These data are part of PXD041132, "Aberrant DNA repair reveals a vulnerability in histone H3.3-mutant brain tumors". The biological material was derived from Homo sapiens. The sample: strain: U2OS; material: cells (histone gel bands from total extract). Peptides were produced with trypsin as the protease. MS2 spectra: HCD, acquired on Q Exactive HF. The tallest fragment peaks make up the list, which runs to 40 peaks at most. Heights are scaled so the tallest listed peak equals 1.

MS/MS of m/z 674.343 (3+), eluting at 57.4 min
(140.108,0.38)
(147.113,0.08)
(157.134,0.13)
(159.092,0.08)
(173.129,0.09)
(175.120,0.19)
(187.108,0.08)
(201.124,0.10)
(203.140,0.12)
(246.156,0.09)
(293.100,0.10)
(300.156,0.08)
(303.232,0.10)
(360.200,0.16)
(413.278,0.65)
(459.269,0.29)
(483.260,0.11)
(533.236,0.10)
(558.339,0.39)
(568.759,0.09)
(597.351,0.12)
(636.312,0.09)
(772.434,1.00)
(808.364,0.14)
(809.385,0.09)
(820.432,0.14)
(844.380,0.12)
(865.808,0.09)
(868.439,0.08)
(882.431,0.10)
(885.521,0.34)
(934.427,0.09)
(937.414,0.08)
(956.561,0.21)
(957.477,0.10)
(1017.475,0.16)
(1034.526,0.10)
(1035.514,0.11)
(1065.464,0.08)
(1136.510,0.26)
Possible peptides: {"AMKGFGTDEQAIVDVVANR": "firm, 99%"}
Modifications: none
Formula: C86H141N25O29S
Theoretical neutral mass: 2020.0048 Da
Intensity explained: 48%
Backbone bonds with an ion: 9 of 18
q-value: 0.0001
Organism: Homo sapiens
Order not fixed by the main ion series: A1-D8, V13-D14, A17-N18
Fragment matches:
y1+: 175.12
y3+: 360.20
y4+: 459.27
b10++: 533.24
y5+: 558.34
b11++: 568.76
y7+: 772.43
b8+: 808.36
y8+: 885.52
b9+: 937.41
y9+: 956.56
b10+: 1065.46
b11+: 1136.51